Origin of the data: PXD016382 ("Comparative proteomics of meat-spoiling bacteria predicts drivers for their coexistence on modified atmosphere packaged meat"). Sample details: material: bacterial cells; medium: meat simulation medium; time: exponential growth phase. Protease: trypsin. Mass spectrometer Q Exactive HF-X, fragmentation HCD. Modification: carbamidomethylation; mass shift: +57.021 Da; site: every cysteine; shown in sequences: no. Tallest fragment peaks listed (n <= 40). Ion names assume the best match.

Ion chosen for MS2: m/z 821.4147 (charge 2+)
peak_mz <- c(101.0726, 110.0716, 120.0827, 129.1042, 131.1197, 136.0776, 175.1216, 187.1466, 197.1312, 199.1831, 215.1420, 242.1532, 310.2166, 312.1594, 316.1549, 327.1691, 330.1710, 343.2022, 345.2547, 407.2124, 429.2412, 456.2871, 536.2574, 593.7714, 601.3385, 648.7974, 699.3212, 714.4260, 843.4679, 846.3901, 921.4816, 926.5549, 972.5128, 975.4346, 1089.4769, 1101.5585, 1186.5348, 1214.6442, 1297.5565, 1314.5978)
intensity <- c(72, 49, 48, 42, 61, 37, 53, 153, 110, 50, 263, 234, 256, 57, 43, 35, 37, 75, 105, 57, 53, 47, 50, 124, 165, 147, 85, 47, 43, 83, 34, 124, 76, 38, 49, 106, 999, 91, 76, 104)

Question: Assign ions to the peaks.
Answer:
y9 1186.5348
b2 215.1420
b3-H2O 310.2166
int(IQ) 242.1532
a2 187.1466
y10-H2O^2 648.7974
y9^2 593.7714
b2-H2O 197.1312
y10 1314.5978
y5 699.3212
y6 846.3901
int(TIQ) 343.2022
imm Q 101.0726
y3 407.2124
y1 175.1216
y4 536.2574
y8 1089.4769
imm F 120.0827
b4 456.2871
y7 975.4346
imm Y 136.0776

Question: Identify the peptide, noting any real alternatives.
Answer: {"LTIQPNEFYEMTR": "very high, 99%"}
Likely co-fragmented peptide: ISEVLEEEIPSELR (2+), giving b3 330.1710, b4 429.2412, y5 601.3385, y6 714.4260, y7 843.4679, y8 972.5128, y9 1101.5585, y10 1214.6442